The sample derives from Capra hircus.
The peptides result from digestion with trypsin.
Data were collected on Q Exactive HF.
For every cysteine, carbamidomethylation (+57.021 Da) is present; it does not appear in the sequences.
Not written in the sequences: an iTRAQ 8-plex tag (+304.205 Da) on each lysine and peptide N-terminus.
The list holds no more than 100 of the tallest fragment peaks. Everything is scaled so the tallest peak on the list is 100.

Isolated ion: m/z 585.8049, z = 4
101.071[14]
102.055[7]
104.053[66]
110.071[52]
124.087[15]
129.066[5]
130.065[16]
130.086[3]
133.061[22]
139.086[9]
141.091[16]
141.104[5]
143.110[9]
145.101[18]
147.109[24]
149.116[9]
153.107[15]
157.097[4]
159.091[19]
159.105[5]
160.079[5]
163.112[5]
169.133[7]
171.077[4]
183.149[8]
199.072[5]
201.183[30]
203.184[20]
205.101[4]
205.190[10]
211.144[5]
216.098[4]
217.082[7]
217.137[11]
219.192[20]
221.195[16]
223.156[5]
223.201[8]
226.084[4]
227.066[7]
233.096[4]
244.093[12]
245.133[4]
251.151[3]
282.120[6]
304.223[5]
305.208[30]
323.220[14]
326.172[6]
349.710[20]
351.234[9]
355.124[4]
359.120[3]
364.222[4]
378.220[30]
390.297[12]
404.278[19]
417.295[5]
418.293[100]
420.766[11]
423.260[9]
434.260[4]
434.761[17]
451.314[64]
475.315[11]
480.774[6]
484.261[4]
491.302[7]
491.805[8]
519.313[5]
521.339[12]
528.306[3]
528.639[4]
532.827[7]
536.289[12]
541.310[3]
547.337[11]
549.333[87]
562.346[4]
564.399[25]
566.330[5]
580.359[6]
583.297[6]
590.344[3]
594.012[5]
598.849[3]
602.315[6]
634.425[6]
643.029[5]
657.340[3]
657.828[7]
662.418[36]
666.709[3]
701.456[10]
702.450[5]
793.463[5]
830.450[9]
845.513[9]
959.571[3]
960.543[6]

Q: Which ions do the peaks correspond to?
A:
101.07 immonium Q
104.05 immonium M
110.07 immonium H
199.07 internal TD-H2O
205.10 internal MT-CO
216.10 internal DQ-CO
217.08 internal TD
217.14 internal MI-CO
223.16 internal HI-CO
233.10 internal MT
244.09 internal DQ
245.13 internal MI
251.15 internal HI
282.12 internal GSH
351.23 y(3)^2
359.12 internal DQD
390.30 a(1)
418.29 b(1)
423.26 y(5)^2
451.31 y(1)
480.77 y(6)^2
521.34 a(2)
536.29 y(7)-NH3^2
549.33 b(2)
564.40 y(2)
602.32 y(8)^2
634.43 a(3)
657.34 y(9)-H2O^2
657.83 y(9)-NH3^2
662.42 b(3)
701.46 y(3)
793.46 b(4)
845.51 y(5)
960.54 y(6)

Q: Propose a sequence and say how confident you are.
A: IMIMTDQDQDGSHIK - very high

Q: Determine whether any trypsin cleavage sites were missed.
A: None were missed.